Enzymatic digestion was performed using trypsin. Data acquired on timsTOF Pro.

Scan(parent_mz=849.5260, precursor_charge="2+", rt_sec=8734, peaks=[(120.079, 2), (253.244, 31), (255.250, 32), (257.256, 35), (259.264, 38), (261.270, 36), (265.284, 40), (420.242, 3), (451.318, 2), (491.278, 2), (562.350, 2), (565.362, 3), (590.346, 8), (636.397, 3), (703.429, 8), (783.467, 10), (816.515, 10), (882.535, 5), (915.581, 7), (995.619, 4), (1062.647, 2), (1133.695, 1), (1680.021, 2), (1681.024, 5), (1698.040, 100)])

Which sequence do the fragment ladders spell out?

The neutral mass of the precursor (m/z 849.5260, 2+) is 1697.037 Da.

y ions: C-terminus first, starting mass water plus a proton (19.018):
y1 451.318: +432.300 = K(+304.21)
y2 565.362: +114.044 = N
y3 636.397: +71.035 = A
y4 783.467: +147.070 = F
y5 882.535: +99.068 = V
y6 995.619: +113.084 = L/I
Last y -> MH+ (whole peptide): 702.43 = residues left unassigned

b ions read from the N-terminal end; the starting point is a proton (1.007):
b1 420.242: +419.235 = D with the terminal +304.21
b2 491.278: +71.036 = A
b3 590.346: +99.068 = V
b4 703.429: +113.083 = L/I
b5 816.515: +113.086 = L/I
b6 915.581: +99.066 = V
b7 1062.647: +147.066 = F
b8 1133.695: +71.048 = A
Taking water and the last b ion from MH+ leaves 546.34 = a gap (could be K(+304.21) + N, in either order)

Matched to [+304.2071]-DAVLLVFANK[+304.2071], 1697.037 Da calc. Telling L from I takes more than these masses.

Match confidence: confident, 99%
Assignments:
F immonium	120.079
b1	420.242
y1	451.318
b2	491.278
a3	562.350
y2	565.362
b3	590.346
y3	636.397
b4	703.429
y4	783.467
b5	816.515
y5	882.535
b6	915.581
y6	995.619
b7	1062.647
b8	1133.695
parent	1698.040